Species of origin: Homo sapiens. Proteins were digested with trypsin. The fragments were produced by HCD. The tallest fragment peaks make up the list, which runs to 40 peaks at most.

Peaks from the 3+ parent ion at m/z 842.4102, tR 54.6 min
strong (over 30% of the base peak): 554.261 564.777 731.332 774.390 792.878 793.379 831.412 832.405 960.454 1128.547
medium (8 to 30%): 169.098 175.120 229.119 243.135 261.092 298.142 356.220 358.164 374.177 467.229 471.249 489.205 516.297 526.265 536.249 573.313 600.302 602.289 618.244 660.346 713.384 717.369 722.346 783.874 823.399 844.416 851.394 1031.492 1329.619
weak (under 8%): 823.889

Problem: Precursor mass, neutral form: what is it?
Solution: 2524.209 Da; that is (m/z − 1.00728) times 3.

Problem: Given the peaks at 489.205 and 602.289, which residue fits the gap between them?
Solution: The distance between the peaks is 113.084, which fits the residue mass of leucine or isoleucine (L/I), 113.084.

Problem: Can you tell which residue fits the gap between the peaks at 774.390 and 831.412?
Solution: gap=57.022; residue=glycine (G); residue mass=57.021

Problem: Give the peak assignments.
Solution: 169.10 internal PA | 175.12 y1 | 229.12 internal LD | 243.14 internal EL | 261.09 b2 | 298.14 internal PAE | 356.22 internal LEL | 358.16 internal ELD | 374.18 b3 | 467.23 internal PPGTGG | 471.25 internal ELDL | 489.21 b4 | 516.30 y6 | 564.78 y14(2+) | 573.31 y7 | 602.29 b5 | 660.35 y8 | 717.37 y9 | 731.33 b6 | 774.39 y10 | 783.87 y20-H2O(2+) | 792.88 y20(2+) | 793.38 y20(2+) 13C | 831.41 y11 | 832.41 y21-H2O(2+) | 844.42 b7 | 960.45 y12 | 1031.49 y13 | 1128.55 y14 | 1329.62 y17

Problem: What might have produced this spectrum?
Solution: MELDLELPPGTGGSPAEGGGSGGGGGLR
Estimated confidence: 99%